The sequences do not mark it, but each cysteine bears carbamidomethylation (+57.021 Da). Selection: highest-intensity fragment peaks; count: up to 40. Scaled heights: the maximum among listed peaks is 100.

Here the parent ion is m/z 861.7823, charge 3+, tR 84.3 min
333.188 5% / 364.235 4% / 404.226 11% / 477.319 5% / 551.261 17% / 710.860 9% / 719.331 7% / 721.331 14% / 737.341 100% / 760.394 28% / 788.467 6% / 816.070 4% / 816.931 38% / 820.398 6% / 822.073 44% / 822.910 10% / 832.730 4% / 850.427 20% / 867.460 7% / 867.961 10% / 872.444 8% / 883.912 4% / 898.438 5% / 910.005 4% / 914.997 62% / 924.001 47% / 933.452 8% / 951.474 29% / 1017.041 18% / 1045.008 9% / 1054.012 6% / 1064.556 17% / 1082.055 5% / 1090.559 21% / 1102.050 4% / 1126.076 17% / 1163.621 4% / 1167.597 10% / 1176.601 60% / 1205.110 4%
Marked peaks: 333.188 -> y3 +TGR, 404.226 -> y4 +A, 551.261 -> y5 +M(ox), 737.341 -> y6 +W, 850.427 -> y7 +I, 951.474 -> y8 +T, 1064.556 -> y9 +L, 1163.621 -> y10 +V, 898.438 -> y16 2+, 1054.012 -> y19 2+ +PDV, 364.235 -> b3 +LHI, 477.319 -> b4 +L, 788.467 -> b7 +PDV, 710.860 -> b13 2+, 760.394 -> b14 2+ +V, 816.931 -> b15 2+ +L, 867.460 -> b16 2+ +T, 924.001 -> b17 2+ +I, 1017.041 -> b18 2+ +W, 1090.559 -> b19 2+ +M(ox), 1126.076 -> b20 2+ +A, 1176.601 -> b21 2+ +T, 1205.110 -> b22 2+ +G, 719.331 -> y6-H2O, 1045.008 -> y19-H2O 2+, 1102.050 -> y20-NH3 2+, 914.997 -> b17-H2O 2+, 1167.597 -> b21-H2O 2+, 867.961 -> b16 2+ M+1
Peptide candidates:
  LHILPDVYPAGDEVLTIWM(ox)ATGR	0.99
Chemical formula: C118H183N29O34S
Cleavages seen: 13 of 22
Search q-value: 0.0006

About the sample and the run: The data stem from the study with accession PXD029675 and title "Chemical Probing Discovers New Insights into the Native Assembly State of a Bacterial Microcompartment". This one is from Salmonella enterica subsp. enterica serovar Typhimurium str. LT2. Sample details: strain: LT2; treatment: DSSO cross-linker. Peptides were generated by digestion with trypsin. Acquisition: CID on Orbitrap Fusion Lumos.